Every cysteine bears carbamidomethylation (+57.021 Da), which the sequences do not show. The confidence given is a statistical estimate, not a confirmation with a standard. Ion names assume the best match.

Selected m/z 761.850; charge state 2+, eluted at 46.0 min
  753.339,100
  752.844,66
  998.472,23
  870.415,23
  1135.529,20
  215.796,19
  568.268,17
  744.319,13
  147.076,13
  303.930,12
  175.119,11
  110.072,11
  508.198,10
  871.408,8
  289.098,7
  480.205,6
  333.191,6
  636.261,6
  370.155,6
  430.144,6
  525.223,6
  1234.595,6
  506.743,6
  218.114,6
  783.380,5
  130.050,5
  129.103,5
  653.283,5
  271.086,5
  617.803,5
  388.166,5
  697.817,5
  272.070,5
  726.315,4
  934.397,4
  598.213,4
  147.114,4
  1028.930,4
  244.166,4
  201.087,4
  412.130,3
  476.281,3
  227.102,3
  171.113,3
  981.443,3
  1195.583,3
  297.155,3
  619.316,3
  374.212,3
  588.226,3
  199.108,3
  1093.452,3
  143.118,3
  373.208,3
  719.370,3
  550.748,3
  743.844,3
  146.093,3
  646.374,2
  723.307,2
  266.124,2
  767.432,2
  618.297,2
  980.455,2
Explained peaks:
ion	m/z
imm H	110.072
y1	175.119
int HQ	266.124
b2-18	271.086
b2-17	272.070
b2	289.098
b3-18	370.155
b3	388.166
y4	476.281
b4-17	508.198
b4	525.223
y9^2	568.268
y10^2	617.803
b5-17	636.261
b5	653.283
y11^2	697.817
precursor-18^2	752.844
precursor-17^2	753.339
y6	783.380
y7	870.415
y8-18	980.455
y8-17	981.443
y8	998.472
y9	1135.529
y10	1234.595
Sequences that fit: {"QCVHQSCFTSLR": "high"}
Modified residues: only the fixed ones
Formula: C62H99N21O20S2
Monoisotopic mass: 1521.6817 Da
Share of listed intensity explained: 65%
Bond coverage: 8 of 11
Source protein: Microfibrillar-associated protein 5 (Mfap5, Q9QZJ6)
Residues: 94-105
Taxon: Mus musculus
Neutral mass: 1521.685 Da
Order taken from the database: C7-F8, T9-L11

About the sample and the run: Sampled organism(s): Mus musculus. Sample details: genotype: wild type; health: healthy. The digesting enzyme was trypsin. Acquired on Q Exactive HF-X with HCD.